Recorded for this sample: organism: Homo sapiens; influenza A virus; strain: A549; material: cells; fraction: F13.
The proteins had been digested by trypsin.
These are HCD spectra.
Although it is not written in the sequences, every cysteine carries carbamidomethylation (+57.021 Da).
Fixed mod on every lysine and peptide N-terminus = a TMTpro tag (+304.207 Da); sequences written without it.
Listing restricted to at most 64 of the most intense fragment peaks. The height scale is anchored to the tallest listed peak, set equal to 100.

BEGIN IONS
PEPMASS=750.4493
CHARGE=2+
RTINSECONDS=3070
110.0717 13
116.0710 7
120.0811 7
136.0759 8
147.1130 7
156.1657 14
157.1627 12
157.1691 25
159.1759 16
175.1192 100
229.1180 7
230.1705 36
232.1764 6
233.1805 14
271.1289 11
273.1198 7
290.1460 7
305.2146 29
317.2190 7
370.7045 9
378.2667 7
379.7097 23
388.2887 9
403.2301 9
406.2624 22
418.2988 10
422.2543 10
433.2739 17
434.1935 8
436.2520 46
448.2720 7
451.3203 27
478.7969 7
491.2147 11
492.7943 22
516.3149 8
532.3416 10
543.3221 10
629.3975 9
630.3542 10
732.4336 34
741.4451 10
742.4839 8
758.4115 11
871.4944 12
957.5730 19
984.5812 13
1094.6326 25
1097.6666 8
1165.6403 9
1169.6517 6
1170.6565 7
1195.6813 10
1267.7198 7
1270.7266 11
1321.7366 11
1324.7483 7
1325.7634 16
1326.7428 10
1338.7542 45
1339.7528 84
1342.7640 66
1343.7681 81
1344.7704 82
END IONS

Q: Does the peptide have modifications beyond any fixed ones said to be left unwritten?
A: No.

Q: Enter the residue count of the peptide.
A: Number of residues: 10.

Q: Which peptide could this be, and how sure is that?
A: THSQLLIIDR, 99%

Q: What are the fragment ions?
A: immonium H at 110.0717; y1 at 175.1192; y2-NH3 at 273.1198; y2 at 290.1460; tag ion at 305.2146; a1 at 378.2667; y3 at 403.2301; b1 at 406.2624; b5++ at 436.2520; b6++ at 492.7943; y4 at 516.3149; b2 at 543.3221; y5 at 629.3975; b3 at 630.3542; p-H2O++ at 741.4451; y6 at 742.4839; b4 at 758.4115; b5 at 871.4944; y8 at 957.5730; b6 at 984.5812; y9 at 1094.6326; b7 at 1097.6666

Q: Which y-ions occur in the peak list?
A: y1, y2, y3, y4, y5, y6, y8 and y9.

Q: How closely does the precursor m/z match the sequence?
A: +3.2 ppm, based on a calculated m/z of 750.4469.